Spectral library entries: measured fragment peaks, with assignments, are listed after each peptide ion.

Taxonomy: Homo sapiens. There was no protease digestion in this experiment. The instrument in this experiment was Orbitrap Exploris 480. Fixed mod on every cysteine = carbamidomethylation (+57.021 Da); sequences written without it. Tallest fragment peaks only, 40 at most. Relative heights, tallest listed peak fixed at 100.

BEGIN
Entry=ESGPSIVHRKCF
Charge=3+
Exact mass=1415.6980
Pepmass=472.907
102.055 : 14 a1
120.081 : 10 F immonium
126.055 : 12
127.087 : 12 int GP-CO
129.102 : 10
155.082 : 6 int GP
160.043 : 10
163.039 : 7
171.077 : 16
178.053 : 100
181.061 : 15
189.087 : 7 a2
199.071 : 16 b2-H2O
210.025 : 10
262.058 : 13
311.055 : 5
312.039 : 5
374.190 : 9 y5²⁺
381.875 : 51 y9³⁺
394.877 : 6
400.882 : 18 y10³⁺
423.724 : 24 y6²⁺
439.925 : 5
454.900 : 4
455.080 : 12
460.899 : 8
466.904 : 16 prec-H2O³⁺
480.267 : 15 y7²⁺
514.776 : 4 y8-H2O²⁺
523.782 : 51 y8²⁺
527.287 : 4
572.309 : 42 y9²⁺
592.312 : 5 y10-NH3²⁺
600.820 : 50 y10²⁺
610.313 : 5 y4
610.856 : 7
626.822 : 5
644.336 : 17 y11²⁺
747.373 : 15 y5
846.442 : 13 y6
END
Assignment confidence: almost certain